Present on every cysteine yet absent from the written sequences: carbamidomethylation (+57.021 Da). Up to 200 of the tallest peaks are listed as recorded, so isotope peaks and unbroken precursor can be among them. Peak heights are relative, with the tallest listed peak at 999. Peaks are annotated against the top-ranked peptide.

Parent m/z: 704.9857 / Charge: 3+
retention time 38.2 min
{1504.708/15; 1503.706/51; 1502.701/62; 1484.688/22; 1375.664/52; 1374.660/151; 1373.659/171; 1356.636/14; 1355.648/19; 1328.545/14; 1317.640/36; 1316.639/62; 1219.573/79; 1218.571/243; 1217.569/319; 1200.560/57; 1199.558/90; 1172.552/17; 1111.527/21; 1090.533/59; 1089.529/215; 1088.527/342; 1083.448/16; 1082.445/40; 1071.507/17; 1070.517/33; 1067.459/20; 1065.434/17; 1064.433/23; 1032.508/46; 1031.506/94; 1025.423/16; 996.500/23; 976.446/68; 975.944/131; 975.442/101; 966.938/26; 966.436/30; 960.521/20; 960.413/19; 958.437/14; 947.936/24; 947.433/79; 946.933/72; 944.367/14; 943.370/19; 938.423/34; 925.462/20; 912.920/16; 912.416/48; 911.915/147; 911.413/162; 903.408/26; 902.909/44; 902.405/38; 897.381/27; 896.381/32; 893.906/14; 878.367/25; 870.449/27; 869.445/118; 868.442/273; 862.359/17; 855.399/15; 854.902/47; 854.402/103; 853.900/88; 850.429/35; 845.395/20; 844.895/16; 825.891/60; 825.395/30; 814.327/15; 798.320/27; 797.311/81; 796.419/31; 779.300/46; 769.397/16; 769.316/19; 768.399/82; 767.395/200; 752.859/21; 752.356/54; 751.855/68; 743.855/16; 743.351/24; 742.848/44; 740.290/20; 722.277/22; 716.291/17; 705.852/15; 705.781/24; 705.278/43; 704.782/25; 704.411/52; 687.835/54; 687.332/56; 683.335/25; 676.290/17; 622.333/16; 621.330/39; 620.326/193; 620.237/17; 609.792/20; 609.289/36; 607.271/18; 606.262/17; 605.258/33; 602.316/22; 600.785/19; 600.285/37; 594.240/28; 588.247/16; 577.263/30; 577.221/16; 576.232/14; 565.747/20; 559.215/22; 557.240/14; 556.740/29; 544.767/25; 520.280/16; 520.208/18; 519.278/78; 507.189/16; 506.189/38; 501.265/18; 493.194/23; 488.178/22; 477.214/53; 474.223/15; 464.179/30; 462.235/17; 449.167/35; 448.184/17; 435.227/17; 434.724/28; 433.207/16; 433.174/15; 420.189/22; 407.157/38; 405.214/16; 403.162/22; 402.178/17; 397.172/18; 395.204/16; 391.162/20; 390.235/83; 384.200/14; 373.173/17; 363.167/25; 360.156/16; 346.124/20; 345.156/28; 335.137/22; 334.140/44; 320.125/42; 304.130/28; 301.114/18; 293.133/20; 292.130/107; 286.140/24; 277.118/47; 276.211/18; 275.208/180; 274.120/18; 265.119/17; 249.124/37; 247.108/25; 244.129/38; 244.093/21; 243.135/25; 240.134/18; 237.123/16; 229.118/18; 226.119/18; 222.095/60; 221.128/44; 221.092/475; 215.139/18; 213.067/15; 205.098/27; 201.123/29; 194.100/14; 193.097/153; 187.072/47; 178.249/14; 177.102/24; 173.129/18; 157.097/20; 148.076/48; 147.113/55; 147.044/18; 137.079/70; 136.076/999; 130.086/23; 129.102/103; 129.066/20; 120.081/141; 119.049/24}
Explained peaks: 147.113: y1; 275.208: y2; 390.235: y3; 519.278: y4; 620.326: y5; 767.395: y6; 384.200: y6^2; 868.442: y7; 434.724: y7^2; 1031.506: y8; 1088.527: y9; 544.767: y9^2; 1217.569: y10; 609.289: y10^2; 1316.639: y11; 1373.659: y12; 687.332: y12^2; 1502.701: y13; 751.855: y13^2; 825.395: y14^2; 853.900: y15^2; 911.413: y16^2; 946.933: y17^2; 975.442: y18^2; 221.092: b2; 292.130: b3; 407.157: b4; 464.179: b5; 740.290: b7; 797.311: b8; 896.381: b9; 1025.423: b10; 1082.445: b11; 129.102: y1-H2O; 130.086: y1-NH3; 501.265: y4-H2O; 602.316: y5-H2O; 850.429: y7-H2O; 1070.517: y9-H2O; 1071.507: y9-NH3; 1199.558: y10-H2O; 600.285: y10-H2O^2; 1355.648: y12-H2O; 1484.688: y13-H2O; 742.848: y13-H2O^2; 844.895: y15-H2O^2; 845.395: y15-NH3^2; 902.405: y16-H2O^2; 938.423: y17-NH3^2; 966.436: y18-H2O^2; 274.120: b3-H2O; 722.277: b7-H2O; 779.300: b8-H2O; 878.367: b9-H2O; 1064.433: b11-H2O; 1328.545: b13-H2O; 193.097: a2; 769.316: a8; 129.066: int(GA); 157.097: int(GV); 177.102: int(GF-CO); 187.072: int(AN[+0.9840]); 201.123: int(VE-CO); 205.098: int(GF); 221.128: int(TF-CO); 229.118: int(VE); 237.123: int(YT-CO); 244.093: int(GAN[+0.9840]); 244.129: int(DK); 247.108: int(YT-H2O); 249.124: int(TF); 265.119: int(YT); 277.118: int(FE); 286.140: int(EGV); 301.114: int(GAN[+0.9840]G); 320.125: int(N[+0.9840]GF); 334.140: int(GFE); 346.124: int(TED); 373.173: int(EDK); 391.162: int(AN[+0.9840]GF); 433.207: int(FEGV); 449.167: int(N[+0.9840]GFE); 474.223: int(TEDK); 493.194: int(FTED); 120.081: imm. F; 136.076: imm. Y; 137.079: imm. Y 13C; 194.100: a2 13C; 222.095: b2 13C; 276.211: y2 13C; 293.133: b3 13C; 435.227: y7^2 13C; 520.280: y4 13C; 600.785: y10-H2O^2 13C; 609.792: y10^2 13C; 621.330: y5 13C; 622.333: y5 13C2; 687.835: y12^2 13C; 743.351: y13-H2O^2 13C; 743.855: y13-H2O^2 13C2; 752.356: y13^2 13C; 752.859: y13^2 13C2; 768.399: y6 13C; 769.397: y6 13C2; 798.320: b8 13C; 825.891: y14^2 13C; 854.402: y15^2 13C; 854.902: y15^2 13C2; 855.399: y15^2 13C3; 869.445: y7 13C; 870.449: y7 13C2; 897.381: b9 13C; 902.909: y16-H2O^2 13C; 903.408: y16-H2O^2 13C2; 911.915: y16^2 13C; 912.416: y16^2 13C2; 912.920: y16^2 13C3; 947.433: y17^2 13C; 947.936: y17^2 13C2; 966.938: y18-H2O^2 13C; 975.944: y18^2 13C; 976.446: y18^2 13C2; 1032.508: y8 13C; 1065.434: b11-H2O 13C; 1083.448: b11 13C; 1089.529: y9 13C; 1090.533: y9 13C2; 1200.560: y10-H2O 13C; 1218.571: y10 13C; 1219.573: y10 13C2; 1317.640: y11 13C; 1374.660: y12 13C; 1375.664: y12 13C2; 1503.706: y13 13C; 1504.708: y13 13C2
Sequences that fit:
1) YGAN[+0.9840]GFEGVEGYTFTEDKK, near certain, 99%
Formula: C95H133N21O34; Calculated mass: 2111.9324 Da; Error: +1.4 ppm; Intensity explained: 86%; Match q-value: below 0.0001; Species: Prevotella intermedia; Residues whose order the peaks leave open: none

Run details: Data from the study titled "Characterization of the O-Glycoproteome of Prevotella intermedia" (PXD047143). The biological material was derived from Prevotella intermedia ATCC 25611 = DSM 20706. Experimental condition: strain: ATCC 25611. The proteins underwent trypsin digestion. What were the spectra measured on? Orbitrap Fusion Lumos.